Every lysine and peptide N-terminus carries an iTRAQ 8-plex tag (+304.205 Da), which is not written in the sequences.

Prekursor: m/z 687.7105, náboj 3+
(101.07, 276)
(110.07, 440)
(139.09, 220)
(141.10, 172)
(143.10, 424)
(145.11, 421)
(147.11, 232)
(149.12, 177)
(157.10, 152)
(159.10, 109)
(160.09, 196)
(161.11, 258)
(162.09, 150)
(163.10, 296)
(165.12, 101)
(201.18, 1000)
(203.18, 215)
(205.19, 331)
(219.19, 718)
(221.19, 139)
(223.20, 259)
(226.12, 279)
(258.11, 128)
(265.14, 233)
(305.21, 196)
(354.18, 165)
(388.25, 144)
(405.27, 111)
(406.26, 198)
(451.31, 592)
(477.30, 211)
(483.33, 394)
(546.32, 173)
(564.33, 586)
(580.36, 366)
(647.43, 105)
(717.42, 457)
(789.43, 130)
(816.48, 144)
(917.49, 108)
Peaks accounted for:
* 451.31 = y1
* 580.36 = y2
* 717.42 = y3
* 816.48 = y4
* 406.26 = b1
* 477.30 = b2
* 564.33 = b3
* 789.43 = b5
* 917.49 = b6
* 546.32 = b3-H2O
* 354.18 = internal-PQQ
* 101.07 = immonium Q
* 110.07 = immonium H
* 305.21 = intact tag
Sequence: TASPQQAQEVHEK [99%]
PTMs: only the fixed ones
Molecular formula: C74[13C]14H145N25[15N]2O29
Calculated mass: 2060.1112 Da
Precursor error: -0.7 ppm
Intensity explained: 37%
Backbone bonds with an ion: 9 of 12
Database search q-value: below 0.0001
From protein: Triosephosphate isomerase (A0A3Q1F0Y5)
Species: Acanthochromis polyacanthus

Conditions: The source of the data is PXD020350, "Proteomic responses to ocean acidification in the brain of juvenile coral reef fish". Taxon: Acanthochromis polyacanthus. Conditions of this sample: material: whole brain; time: juvenile, 5 weeks old; extract: protein, tryptic peptides, SCX fractionated; mixed channels: control and elevated CO2 (short-term, long-term, inter-generational) for sensitive and tolerant parental phenotypes. The peptides result from digestion with trypsin. These spectra were measured on Q Exactive HF.